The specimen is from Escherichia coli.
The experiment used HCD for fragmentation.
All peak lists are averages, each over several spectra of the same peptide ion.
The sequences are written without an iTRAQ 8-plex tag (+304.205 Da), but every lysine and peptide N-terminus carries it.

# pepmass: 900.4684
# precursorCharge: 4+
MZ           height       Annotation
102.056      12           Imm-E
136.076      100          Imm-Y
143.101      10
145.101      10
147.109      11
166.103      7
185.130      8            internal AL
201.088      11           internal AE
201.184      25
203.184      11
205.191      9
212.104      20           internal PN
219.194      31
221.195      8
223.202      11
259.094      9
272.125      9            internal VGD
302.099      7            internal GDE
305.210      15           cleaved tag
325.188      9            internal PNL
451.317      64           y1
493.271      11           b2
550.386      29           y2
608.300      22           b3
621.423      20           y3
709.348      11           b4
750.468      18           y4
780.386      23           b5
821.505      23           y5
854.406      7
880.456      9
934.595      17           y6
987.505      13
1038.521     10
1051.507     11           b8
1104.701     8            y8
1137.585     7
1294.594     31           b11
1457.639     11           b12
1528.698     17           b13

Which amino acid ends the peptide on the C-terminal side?
Lysine, symbol K.

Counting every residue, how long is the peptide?
Number of residues: 31.

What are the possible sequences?
GMN(deam)TAVGDEGGYAPNLGSNAEALAVIAEAVK - 99%

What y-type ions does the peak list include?
y1, y2, y3, y4, y5, y6 and y8.